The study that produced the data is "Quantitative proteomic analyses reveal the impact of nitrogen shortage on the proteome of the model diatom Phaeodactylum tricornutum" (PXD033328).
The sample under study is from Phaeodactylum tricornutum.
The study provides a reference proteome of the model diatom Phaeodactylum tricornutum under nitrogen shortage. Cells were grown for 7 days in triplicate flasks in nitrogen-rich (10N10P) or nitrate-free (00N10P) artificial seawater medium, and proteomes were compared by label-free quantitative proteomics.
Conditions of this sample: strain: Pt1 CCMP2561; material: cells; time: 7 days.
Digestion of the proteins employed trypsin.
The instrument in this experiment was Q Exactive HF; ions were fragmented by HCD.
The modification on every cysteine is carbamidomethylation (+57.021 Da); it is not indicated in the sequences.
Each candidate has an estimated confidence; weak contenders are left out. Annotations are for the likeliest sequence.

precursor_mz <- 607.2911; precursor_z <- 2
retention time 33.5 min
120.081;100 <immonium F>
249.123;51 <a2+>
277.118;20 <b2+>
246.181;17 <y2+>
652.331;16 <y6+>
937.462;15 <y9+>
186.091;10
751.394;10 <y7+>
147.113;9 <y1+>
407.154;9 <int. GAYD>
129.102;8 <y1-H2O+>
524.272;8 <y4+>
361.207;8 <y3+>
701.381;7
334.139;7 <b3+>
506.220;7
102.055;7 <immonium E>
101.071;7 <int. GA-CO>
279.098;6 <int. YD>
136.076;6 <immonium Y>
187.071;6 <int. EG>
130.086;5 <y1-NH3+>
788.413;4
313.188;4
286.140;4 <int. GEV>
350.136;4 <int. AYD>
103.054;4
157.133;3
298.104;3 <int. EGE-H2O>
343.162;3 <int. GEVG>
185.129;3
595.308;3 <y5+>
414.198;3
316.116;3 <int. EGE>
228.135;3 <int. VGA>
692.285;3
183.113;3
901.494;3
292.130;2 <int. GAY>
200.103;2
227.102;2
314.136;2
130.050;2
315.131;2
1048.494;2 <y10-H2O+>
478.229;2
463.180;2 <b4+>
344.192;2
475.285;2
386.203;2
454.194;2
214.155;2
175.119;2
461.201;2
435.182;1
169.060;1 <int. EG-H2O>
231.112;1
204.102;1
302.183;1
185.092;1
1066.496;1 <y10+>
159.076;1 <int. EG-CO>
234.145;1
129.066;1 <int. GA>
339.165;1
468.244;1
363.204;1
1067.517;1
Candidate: FEGEVGAYDVK
Confidence in the match: 99%
Mods: none
Chemical formula: C55H80N12O19
Calculated mass: 1212.5663 Da
Precursor error: +1.1 ppm
Explained intensity: 79%
Bond coverage: 10 of 10
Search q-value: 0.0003
Protein's organism: Phaeodactylum tricornutum
Order not fixed by the main ion series: none
Probable second peptide in the scan: LAQLSPELQSK/2 at m/z 607.34, with b2+ 185.13, y2+ 234.15, b3+ 313.19, y4+ 475.29, y6+ 701.38, y7+ 788.41, y8+ 901.49